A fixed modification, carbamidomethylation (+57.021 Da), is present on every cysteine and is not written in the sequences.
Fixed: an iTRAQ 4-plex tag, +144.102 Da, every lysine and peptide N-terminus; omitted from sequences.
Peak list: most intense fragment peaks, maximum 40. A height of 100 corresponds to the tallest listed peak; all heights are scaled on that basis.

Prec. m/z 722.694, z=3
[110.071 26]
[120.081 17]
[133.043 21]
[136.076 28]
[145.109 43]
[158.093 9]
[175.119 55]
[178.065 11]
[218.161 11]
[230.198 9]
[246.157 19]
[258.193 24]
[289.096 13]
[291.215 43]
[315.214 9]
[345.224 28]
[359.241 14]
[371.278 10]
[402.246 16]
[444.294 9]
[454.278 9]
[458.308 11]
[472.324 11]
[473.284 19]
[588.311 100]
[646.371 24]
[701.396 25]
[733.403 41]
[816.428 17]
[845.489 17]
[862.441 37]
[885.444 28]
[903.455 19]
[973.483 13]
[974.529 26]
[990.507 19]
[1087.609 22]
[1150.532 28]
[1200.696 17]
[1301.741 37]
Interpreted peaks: 175.119 [y1]; 458.308 [y4]; 646.371 [y6]; 733.403 [y7]; 862.441 [y8]; 990.507 [y9]; 1150.532 [y10]; 258.193 [b1]; 345.224 [b2]; 402.246 [b3]; 473.284 [b4]; 588.311 [b5]; 701.396 [b6]; 816.428 [b7]; 903.455 [b8]; 158.093 [y1-NH3]; 973.483 [y9-NH3]; 885.444 [b8-H2O]; 230.198 [a1]; 289.096 [CQ internal]; 133.043 [Imm-C(cam)]; 145.109 [intact tag]
Candidate: ISGADIN[Deamidated]SICQESGMLAVR - secure
Molecular formula: C86[13C]3H152N25[15N]O32S2
Monoisotopic mass: 2165.0578 Da
Matched intensity: 64%
Cleavages seen: 15 of 18
Source protein: 26S proteasome regulatory subunit 6B (Psmc4, P54775)
Location: 370-388
Neutral mass: 2165.060 Da
Order taken from the database: G14-M15, L16-V18

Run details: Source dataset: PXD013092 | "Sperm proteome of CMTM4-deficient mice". The biological source of the sample is Mus musculus. Sample conditions: material: sperm; itraq mix: Cmtm4 knockout and wild type. The proteins underwent trypsin digestion. Instrument for these spectra: Q Exactive.